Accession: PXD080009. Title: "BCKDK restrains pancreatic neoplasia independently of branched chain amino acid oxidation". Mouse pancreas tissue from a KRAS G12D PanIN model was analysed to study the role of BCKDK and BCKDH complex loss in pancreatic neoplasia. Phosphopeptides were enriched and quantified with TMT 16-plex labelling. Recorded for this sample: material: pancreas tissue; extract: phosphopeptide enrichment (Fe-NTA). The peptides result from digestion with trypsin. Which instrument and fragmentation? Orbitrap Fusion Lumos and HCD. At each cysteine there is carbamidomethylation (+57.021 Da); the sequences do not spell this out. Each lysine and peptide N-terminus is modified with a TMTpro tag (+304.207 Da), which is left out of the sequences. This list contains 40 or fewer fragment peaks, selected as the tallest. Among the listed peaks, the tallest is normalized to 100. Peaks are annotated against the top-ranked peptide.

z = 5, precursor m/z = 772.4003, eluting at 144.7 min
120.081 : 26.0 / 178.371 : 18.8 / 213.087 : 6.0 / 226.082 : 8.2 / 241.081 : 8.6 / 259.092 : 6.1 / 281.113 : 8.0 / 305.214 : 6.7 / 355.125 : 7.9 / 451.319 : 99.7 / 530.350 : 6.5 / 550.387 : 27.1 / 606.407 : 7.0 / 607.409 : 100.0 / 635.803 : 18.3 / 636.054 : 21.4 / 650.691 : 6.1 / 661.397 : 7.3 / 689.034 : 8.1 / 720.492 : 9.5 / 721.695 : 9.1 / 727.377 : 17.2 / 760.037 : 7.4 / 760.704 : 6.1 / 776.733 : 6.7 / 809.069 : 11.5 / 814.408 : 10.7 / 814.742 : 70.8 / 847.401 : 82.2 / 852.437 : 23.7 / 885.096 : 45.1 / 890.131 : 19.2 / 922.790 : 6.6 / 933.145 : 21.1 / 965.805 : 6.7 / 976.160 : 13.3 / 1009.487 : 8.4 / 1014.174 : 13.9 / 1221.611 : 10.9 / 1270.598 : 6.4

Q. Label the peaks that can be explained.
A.
607.409 y3
451.319 y1
847.401 b15^3+
885.096 b16^3+
550.387 y2
120.081 imm. F
1221.611 b15-H3PO4^2+
720.492 y4
721.695 b12^3+
241.081 int(EE-H2O)
760.037 b13^3+
661.397 b6-H3PO4^2+
305.214 cleaved tag
965.805 b18^3+
922.790 b17^3+
530.350 b4-H3PO4^2+
1270.598 b15^2+
259.092 int(EE)

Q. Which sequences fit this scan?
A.
1. KRPS(ph)FDDRLEDDDFDLIEENLGVK [firm, 99%]